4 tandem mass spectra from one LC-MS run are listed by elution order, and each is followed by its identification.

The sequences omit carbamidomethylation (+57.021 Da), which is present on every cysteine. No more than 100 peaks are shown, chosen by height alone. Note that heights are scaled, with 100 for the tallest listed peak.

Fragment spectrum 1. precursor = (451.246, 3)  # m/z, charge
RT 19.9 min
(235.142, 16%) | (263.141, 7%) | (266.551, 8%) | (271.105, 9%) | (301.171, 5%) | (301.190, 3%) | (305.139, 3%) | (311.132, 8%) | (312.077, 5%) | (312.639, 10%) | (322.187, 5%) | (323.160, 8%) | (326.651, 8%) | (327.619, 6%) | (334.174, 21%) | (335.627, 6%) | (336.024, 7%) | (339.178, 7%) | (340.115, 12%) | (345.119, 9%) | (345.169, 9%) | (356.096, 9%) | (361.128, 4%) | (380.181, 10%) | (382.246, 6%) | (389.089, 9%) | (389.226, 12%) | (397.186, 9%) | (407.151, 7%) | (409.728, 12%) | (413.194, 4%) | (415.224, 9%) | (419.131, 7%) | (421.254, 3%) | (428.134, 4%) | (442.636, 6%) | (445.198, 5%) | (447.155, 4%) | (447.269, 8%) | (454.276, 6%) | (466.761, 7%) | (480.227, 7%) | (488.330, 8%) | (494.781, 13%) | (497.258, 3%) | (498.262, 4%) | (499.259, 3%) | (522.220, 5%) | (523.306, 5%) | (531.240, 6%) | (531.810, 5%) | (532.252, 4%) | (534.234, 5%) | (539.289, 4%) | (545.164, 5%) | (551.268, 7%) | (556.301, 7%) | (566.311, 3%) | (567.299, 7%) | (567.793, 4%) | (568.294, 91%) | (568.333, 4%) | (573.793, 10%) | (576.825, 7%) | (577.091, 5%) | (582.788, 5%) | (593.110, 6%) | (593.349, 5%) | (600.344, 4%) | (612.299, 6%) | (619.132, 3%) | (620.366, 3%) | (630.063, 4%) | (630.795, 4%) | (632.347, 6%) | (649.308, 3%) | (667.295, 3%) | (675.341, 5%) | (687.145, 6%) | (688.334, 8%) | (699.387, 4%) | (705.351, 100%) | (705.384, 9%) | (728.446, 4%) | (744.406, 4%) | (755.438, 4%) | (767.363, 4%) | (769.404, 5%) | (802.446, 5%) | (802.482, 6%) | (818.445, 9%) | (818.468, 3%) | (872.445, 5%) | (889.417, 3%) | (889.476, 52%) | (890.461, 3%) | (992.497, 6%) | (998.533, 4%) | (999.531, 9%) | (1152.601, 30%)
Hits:
1. TVYVALHANHAR 99%
Monoisotopic mass: 1350.7157 Da | Explained intensity: 39% | Observed mass: 1350.716 Da
Explained peaks: y6 = 705.351 | y5 = 568.294 | y8 = 889.476 | internal-YVA = 334.174 | y9^2+ = 494.781 | y7^2+ = 409.728 | y7 = 818.445 | y6-NH3 = 688.334 | y5-NH3 = 551.268 | y4-NH3 = 480.227 | internal-ALH = 322.187 | y8-NH3 = 872.445 | y10-NH3^2+ = 567.793 | internal-VALH = 421.254 | y4 = 497.258

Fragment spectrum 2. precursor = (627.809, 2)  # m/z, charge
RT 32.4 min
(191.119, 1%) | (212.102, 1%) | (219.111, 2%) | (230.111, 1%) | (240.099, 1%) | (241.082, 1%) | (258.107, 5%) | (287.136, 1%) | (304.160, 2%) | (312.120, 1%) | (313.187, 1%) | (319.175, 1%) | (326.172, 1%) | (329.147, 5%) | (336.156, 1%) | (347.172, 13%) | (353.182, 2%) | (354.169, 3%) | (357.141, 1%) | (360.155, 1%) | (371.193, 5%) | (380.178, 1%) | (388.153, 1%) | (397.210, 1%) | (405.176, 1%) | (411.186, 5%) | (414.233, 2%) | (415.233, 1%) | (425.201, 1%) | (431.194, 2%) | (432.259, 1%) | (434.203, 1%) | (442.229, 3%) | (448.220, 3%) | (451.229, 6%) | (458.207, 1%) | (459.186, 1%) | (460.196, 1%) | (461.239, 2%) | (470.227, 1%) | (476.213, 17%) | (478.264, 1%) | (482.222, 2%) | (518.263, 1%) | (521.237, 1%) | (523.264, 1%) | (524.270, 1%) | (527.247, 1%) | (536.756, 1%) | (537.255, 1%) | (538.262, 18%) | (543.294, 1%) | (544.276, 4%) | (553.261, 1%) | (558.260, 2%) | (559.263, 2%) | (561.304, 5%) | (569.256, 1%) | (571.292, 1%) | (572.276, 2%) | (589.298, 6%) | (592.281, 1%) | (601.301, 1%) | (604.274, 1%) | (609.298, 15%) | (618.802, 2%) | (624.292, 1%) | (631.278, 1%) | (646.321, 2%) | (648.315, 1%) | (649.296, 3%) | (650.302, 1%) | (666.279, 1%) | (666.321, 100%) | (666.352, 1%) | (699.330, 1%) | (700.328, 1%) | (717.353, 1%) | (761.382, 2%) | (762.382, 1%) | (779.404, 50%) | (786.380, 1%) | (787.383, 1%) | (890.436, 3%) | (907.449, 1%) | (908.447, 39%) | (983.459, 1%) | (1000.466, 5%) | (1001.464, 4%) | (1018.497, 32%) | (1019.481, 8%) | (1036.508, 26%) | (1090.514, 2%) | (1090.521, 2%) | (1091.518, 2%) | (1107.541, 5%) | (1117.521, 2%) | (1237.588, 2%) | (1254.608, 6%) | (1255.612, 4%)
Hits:
1. FAQELGASFER 99%
Monoisotopic mass: 1253.6041 Da | Explained intensity: 85% | Observed mass: 1253.603 Da
Explained peaks: y6 = 666.321 | y7 = 779.404 | y8 = 908.447 | y9-H2O = 1018.497 | y9 = 1036.508 | y4 = 538.262 | b4 = 476.213 | y5 = 609.298 | b3 = 347.172 | y9-NH3 = 1019.481 | y3 = 451.229 | b5 = 589.298 | parent = 1254.608 | y10 = 1107.541 | internal-AQE = 329.147 | internal-QE = 258.107 | a5 = 561.304 | internal-QEL = 371.193 | parent 13C = 1255.612 | internal-AQEL = 442.229 | a4 = 448.220 | y8-H2O = 890.436 | y6-NH3 = 649.296 | y10-NH3 = 1090.514 | y2 = 304.160 | parent-H2O^2+ = 618.802 | internal-QEL-H2O = 353.182 | b6 = 646.321 | y10-NH3 13C = 1091.518 | b5-NH3 = 572.276 | b2 = 219.111 | y6-H2O = 648.315 | y6-NH3 13C = 650.302 | b4-NH3 = 459.186 | y4-NH3 = 521.237 | a3 = 319.175 | a2 = 191.119 | b7 = 717.353 | b8-H2O = 786.380 | y3-NH3 = 434.203 | b4-H2O = 458.207 | b5-H2O = 571.292 | b8-H2O 13C = 787.383 | internal-QE-CO = 230.111 | y2-NH3 = 287.136 | internal-QE-H2O = 240.099

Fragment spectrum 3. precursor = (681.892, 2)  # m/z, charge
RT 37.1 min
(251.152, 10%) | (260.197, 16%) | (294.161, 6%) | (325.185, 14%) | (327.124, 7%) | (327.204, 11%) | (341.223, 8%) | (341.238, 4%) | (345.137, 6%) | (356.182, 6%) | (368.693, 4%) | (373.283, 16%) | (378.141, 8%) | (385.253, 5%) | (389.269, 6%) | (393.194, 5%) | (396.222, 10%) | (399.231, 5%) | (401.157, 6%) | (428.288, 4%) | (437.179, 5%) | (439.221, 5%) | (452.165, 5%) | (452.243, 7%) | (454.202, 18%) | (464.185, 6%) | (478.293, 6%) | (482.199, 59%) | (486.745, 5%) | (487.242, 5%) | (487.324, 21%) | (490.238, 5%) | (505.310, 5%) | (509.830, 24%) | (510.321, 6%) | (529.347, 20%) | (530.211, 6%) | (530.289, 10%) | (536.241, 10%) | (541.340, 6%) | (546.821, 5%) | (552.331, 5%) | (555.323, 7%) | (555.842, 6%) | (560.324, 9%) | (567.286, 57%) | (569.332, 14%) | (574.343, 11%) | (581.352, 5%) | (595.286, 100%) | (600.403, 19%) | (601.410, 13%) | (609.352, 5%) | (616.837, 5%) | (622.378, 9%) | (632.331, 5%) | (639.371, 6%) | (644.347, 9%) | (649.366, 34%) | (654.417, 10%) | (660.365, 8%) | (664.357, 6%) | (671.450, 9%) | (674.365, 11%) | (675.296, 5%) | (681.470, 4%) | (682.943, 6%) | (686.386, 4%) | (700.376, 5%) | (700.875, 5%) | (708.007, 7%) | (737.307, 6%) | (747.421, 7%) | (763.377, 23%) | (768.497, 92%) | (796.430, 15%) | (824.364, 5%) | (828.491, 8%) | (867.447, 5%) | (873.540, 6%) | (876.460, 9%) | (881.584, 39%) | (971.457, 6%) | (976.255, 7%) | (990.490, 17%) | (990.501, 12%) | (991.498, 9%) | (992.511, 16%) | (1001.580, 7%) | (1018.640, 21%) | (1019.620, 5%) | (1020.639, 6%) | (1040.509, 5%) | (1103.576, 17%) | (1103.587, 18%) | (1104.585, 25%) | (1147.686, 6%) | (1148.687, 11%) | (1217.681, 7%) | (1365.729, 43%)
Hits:
1. SQEHLPALNLLK 99%
Monoisotopic mass: 1361.7667 Da | Explained intensity: 53% | Observed mass: 1361.769 Da
Explained peaks: b5 = 595.286 | y7 = 768.497 | b4 = 482.199 | a5 = 567.286 | y8 = 881.584 | b10 13C = 1104.585 | y9^2+ = 509.830 | b7 = 763.377 | y4 = 487.324 | y9 = 1018.640 | y5 = 600.403 | b10 = 1103.587 | a4 = 454.202 | y2 = 260.197 | y3 = 373.283 | y5 13C = 601.410 | b9 = 990.501 | y10^2+ = 574.343 | y6-NH3 = 654.417 | internal-HL = 251.152 | internal-PALN = 396.222 | b8 = 876.460 | b9 13C = 991.498 | y6 = 671.450 | y10 = 1147.686 | b3 = 345.137 | b4-H2O = 464.185 | b9-NH3^2+ = 487.242 | b9-H2O^2+ = 486.745

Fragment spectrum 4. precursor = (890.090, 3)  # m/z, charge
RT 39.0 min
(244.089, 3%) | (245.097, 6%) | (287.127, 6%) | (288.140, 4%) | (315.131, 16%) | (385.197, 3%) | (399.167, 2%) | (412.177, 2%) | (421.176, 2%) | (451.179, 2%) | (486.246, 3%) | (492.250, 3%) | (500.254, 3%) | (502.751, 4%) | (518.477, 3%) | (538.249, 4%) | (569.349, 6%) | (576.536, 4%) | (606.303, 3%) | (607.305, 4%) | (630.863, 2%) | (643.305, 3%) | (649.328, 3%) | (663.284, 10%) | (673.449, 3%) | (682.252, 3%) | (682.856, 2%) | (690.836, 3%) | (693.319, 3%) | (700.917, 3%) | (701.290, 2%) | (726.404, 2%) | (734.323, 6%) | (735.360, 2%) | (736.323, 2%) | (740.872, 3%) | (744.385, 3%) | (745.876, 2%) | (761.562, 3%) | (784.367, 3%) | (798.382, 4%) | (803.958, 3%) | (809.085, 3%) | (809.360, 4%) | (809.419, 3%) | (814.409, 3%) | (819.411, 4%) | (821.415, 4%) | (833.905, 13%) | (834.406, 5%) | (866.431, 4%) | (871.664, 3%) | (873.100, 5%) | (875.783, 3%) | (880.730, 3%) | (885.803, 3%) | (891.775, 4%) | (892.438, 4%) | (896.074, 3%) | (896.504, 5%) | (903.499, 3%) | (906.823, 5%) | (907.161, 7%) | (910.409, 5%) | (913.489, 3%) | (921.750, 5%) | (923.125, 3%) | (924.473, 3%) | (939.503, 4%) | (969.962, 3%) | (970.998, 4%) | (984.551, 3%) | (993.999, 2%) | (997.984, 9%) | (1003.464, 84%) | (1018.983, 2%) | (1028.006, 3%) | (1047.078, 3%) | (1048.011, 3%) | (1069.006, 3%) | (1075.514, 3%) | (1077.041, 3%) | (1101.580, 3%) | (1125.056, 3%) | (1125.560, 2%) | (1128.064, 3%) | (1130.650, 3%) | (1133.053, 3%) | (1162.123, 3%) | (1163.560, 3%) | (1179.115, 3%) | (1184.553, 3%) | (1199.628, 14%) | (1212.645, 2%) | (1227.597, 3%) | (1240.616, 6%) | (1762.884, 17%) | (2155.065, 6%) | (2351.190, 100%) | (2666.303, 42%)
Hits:
1. VALERPMVSFSFDDAPATACEAGAR 90%
Monoisotopic mass: 2667.2421 Da | Explained intensity: 21% | Observed mass: 2667.248 Da
Explained peaks: y10 = 1003.464 | b11-H2O = 1199.628 | y6 = 663.284 | b5 = 569.349 | y7 = 734.323 | b8 = 896.504 | b12^2+ = 682.856

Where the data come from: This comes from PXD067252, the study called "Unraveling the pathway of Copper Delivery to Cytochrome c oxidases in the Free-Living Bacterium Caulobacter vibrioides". Source organism: Caulobacter vibrioides NA1000. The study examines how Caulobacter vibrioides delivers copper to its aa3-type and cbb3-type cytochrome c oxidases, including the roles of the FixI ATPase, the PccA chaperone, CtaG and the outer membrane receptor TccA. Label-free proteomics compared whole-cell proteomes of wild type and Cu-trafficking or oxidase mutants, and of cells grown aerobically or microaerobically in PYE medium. The digest was prepared with trypsin. The instrument was timsTOF Pro.